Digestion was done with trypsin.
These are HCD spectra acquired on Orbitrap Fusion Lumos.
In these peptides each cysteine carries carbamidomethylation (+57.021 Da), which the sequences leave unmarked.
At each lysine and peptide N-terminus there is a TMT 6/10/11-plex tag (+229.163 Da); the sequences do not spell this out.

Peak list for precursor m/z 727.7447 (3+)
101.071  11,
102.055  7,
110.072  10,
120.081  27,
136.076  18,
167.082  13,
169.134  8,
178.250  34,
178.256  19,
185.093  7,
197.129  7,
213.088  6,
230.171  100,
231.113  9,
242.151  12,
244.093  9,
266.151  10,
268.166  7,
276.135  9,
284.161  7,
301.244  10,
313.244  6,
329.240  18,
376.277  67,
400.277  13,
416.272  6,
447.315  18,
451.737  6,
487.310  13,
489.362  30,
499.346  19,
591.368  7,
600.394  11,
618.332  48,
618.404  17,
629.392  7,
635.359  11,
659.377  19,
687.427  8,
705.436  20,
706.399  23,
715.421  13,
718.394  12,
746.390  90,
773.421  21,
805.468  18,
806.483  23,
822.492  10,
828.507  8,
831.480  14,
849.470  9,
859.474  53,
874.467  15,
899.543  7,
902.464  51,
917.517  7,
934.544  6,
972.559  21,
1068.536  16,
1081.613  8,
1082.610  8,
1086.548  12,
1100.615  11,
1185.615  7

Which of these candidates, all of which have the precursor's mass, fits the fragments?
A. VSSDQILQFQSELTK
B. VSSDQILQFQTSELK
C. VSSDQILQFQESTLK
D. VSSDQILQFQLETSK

Answer: B
Match counts for b and y ions: 11 for A, 14 for B, 12 for C and 11 for D.

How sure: near certain, 99%
Fragment assignments: Q immonium = 101.071 | E immonium = 102.055 | F immonium = 120.081 | tag ion = 230.171 | int(QI) = 242.151 | int(DQ) = 244.093 | int(QF) = 276.135 | a(1) = 301.244 | b(1) = 329.240 | y(1) = 376.277 | b(2) = 416.272 | y(2) = 489.362 | y(3)-H2O = 600.394 | b(4) = 618.332 | y(3) = 618.404 | y(4)-H2O = 687.427 | y(4) = 705.436 | a(5) = 718.394 | b(5) = 746.390 | y(5) = 806.483 | a(6) = 831.480 | b(6) = 859.474 | y(6)-NH3 = 917.517 | y(6) = 934.544 | b(7) = 972.559 | y(7) = 1081.613 | b(8)-H2O = 1082.610 | b(8) = 1100.615